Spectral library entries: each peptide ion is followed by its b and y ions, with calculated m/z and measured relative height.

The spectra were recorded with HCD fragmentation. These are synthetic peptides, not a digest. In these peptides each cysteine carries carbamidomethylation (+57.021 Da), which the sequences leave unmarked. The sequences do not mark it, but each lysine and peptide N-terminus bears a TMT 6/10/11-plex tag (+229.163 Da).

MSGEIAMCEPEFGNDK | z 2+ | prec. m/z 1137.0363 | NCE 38
(361.21, 2800) [b1]
(376.28, 9101) [y1]
(448.24, 2099) [b2]
(491.30, 1600) [y2]
(505.26, 2099) [b3]
(634.31, 9999) [b4]
(662.37, 3601) [y4]
(747.39, 7001) [b5]
(809.44, 2600) [y5]
(818.43, 5097) [b6]
(949.47, 2700) [b7]
(1035.53, 5097) [y7]
(1109.50, 1700) [b8]
(1238.54, 2199) [b9]
(1324.60, 1200) [y9]
(1455.64, 900) [y10]

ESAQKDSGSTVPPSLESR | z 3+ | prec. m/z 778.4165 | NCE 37
(175.12, 1700) [y1]
(262.15, 5200) [y2]
(344.68, 400) [y6^2]
(359.21, 1600) [b1]
(391.19, 400) [y3]
(393.21, 1300) [y7^2]
(446.24, 600) [b2]
(501.80, 1000) [b5^2]
(504.28, 300) [y4]
(517.28, 600) [b3]
(559.32, 7099) [b6^2]
(591.31, 400) [y5]
(602.83, 600) [b7^2]
(631.34, 1000) [b8^2]
(645.34, 700) [b4]
(674.86, 2400) [b9^2]
(688.36, 1700) [y6]
(725.38, 6899) [b10^2]
(774.92, 7099) [b11^2]
(785.42, 9999) [y7]
(823.44, 200) [b12^2]
(844.95, 600) [y14^2]
(884.48, 700) [y8]
(908.98, 200) [y15^2]
(915.49, 300) [b14^2]
(944.50, 500) [y16^2]
(985.53, 600) [y9]
(988.02, 1000) [y17^2]
(1036.55, 400) [b16^2]
(1072.56, 400) [y10]
(1080.07, 900) [b17^2]
(1129.58, 500) [y11]
(1216.62, 1899) [y12]
(1331.64, 300) [y13]
(1449.76, 200) [b10]
(1548.83, 400) [b11]

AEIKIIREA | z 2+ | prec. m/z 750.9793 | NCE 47
(219.10, 100) [y2]
(301.21, 4199) [b1]
(375.20, 1400) [y3]
(430.25, 9999) [b2]
(450.80, 3300) [b4^2]
(488.28, 1100) [y4]
(507.34, 1300) [b5^2]
(536.36, 200) [y7^2]
(543.33, 3701) [b3]
(563.88, 600) [b6^2]
(600.88, 100) [y8^2]
(601.37, 800) [y5]
(641.93, 200) [b7^2]
(706.46, 100) [b8^2]
(900.59, 500) [b4]
(958.62, 500) [y6]
(1013.68, 200) [b5]
(1071.71, 800) [y7]
(1126.76, 200) [b6]
(1200.75, 600) [y8]

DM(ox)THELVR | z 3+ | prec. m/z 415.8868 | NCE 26
(175.12, 1800) [y1]
(274.19, 900) [y2]
(327.19, 3601) [y5^2]
(345.20, 1999) [b1]
(365.67, 2199) [b4^2]
(377.71, 500) [y6^2]
(387.27, 5000) [y3]
(430.19, 2700) [b5^2]
(451.23, 800) [y7^2]
(486.74, 1200) [b6^2]
(492.23, 800) [b2]
(516.31, 9999) [y4]
(536.27, 400) [b7^2]
(593.28, 1700) [b3]
(653.37, 1500) [y5]
(730.34, 100) [b4]
(754.42, 200) [y6]

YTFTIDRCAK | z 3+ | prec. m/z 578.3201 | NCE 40
(304.18, 500) [y3^2]
(376.28, 7900) [y1]
(382.23, 9999) [y4^2]
(393.23, 4099) [b1]
(439.74, 500) [y5^2]
(447.31, 5497) [y2]
(494.28, 5000) [b2]
(496.28, 400) [y6^2]
(546.81, 700) [y7^2]
(563.81, 1700) [b7^2]
(607.34, 7001) [y3]
(620.34, 1300) [y8^2]
(641.35, 5898) [b3]
(643.82, 300) [b8^2]
(670.86, 2500) [y9^2]
(679.34, 400) [b9^2]
(742.40, 6801) [b4]
(763.44, 800) [y4]
(855.48, 1400) [b5]
(970.51, 3899) [b6]
(991.56, 400) [y6]
(1092.60, 500) [y7]
(1239.67, 300) [y8]
(1340.72, 300) [y9]